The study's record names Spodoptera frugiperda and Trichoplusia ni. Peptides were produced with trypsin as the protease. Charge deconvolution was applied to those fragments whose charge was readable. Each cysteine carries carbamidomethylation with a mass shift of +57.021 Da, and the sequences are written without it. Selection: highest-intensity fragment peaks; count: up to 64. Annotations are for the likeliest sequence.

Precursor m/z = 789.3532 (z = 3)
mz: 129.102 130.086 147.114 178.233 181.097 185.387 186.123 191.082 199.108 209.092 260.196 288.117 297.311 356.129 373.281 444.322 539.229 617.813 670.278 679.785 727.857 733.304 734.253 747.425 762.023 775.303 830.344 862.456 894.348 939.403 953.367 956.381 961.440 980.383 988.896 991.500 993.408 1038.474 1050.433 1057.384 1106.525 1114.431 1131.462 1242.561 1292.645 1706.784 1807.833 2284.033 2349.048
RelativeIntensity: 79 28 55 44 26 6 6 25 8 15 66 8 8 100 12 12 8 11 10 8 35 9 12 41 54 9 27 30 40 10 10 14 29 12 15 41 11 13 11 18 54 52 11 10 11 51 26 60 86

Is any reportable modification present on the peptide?
Yes, record oxidation on M3.

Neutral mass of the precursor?
A neutral mass of 2365.038 Da follows from (m/z − 1.00728) × 3.

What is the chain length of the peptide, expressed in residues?
Number of residues: 21.

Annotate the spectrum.
y1 +K 147.114; y2 +L 260.196; y3 +L 373.281; y4 +A 444.322; y7 +SSE 747.425; y8 +D 862.456; y9 +E 991.500; y10 +D 1106.525; y11++ +K 617.813; y13++ +YG 727.857; y15 +HD 1706.784; y16 +T 1807.833; y17++ +N 961.440; y1-H2O 129.102; y1-NH3 130.086; b2-H2O 209.092; b3-H2O 356.129; b8-H2O 894.348; b10-H2O 1114.431; b17-NH3++ 953.367; a2 199.108; int(GK) 186.123

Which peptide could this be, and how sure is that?
EPM[Oxidation]ANTHDYGKDEDSSEALLK (prob. 99%)

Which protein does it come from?
Spectrin alpha chain isoform X1 (LOC113494614, A0A7E5VKL6, Trichoplusia ni), residues 914 to 934.

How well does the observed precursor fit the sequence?
The calculated m/z equals 789.3533; accordingly, the error equals -0.1 ppm.

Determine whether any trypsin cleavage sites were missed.
Yes; the enzyme missed 1, after K11.